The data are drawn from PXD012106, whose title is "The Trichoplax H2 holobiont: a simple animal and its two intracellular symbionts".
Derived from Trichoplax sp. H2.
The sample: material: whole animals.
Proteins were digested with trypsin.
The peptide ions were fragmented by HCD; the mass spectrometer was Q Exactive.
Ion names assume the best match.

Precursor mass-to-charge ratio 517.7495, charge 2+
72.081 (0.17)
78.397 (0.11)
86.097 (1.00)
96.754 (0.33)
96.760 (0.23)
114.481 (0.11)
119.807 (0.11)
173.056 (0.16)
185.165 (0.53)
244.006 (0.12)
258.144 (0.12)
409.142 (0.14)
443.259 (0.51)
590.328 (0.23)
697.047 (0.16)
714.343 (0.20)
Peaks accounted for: 443.259 = y4 | 590.328 = y5 | 173.056 = b2 | 258.144 = y2-NH3
Sequences that fit: {"DGSGQFPAQK": "90%"}
Modified residues: none; Chemical formula: C44H67N13O16; Calculated monoisotopic mass: 1033.4829 Da; Error: +1.5 ppm; Intensity explained: 24%; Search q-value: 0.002; Neutral mass: 1033.484 Da; Order not fixed by the main ion series: D1-G2, S3-Q5, P7-K10